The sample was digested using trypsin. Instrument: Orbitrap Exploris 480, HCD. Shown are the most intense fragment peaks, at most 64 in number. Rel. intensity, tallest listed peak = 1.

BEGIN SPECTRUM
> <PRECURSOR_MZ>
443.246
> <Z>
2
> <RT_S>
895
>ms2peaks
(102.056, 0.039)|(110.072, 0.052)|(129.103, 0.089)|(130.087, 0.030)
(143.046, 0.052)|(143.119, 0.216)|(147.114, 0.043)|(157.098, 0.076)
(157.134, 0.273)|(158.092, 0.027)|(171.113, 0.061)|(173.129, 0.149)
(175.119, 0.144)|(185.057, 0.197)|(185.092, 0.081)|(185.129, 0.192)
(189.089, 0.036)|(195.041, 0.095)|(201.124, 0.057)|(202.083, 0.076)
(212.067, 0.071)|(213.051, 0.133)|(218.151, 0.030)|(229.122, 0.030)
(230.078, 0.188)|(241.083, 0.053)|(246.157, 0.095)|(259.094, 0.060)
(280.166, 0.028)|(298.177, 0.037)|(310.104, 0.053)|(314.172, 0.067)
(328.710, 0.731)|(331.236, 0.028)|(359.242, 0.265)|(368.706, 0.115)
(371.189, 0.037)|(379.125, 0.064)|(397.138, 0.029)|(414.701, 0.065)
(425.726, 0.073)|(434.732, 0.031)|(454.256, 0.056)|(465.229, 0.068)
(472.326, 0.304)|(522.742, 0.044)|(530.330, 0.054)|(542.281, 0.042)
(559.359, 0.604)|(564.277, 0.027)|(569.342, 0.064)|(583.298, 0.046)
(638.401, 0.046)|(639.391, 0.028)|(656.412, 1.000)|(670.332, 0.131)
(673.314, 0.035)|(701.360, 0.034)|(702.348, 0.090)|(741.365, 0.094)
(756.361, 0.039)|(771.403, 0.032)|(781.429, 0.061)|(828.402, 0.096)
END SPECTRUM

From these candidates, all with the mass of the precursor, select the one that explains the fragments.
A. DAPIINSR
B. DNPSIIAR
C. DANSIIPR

B fits best. Totals of matched b and y ions: 1 for A, 8 for B and 1 for C.

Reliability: 0.99
Peak assignments: {"175.12": "y(1)", "246.16": "y(2)", "359.24": "y(3)", "472.33": "y(4)", "559.36": "y(5)", "656.41": "y(6)", "328.71": "y(6)^2+", "230.08": "b(2)", "158.09": "y(1)-17", "638.40": "y(6)-18", "639.39": "y(6)-17", "212.07": "b(2)-18", "213.05": "b(2)-17", "310.10": "b(3)-17", "397.14": "b(4)-17", "202.08": "a(2)", "434.73": "parent-17^2+", "157.10": "int. PS-28", "157.13": "int. IA-28", "173.13": "int. SI-28", "185.09": "int. PS", "185.13": "int. IA", "201.12": "int. SI", "280.17": "int. PSI-18", "298.18": "int. PSI"}
Probable co-eluting peptide: GLLDTSASEHAAR (3+, m/z 443.23): b(2) 171.11, y(4) 454.26, y(5) 583.30, y(6) 670.33, y(7) 741.37, y(8) 828.40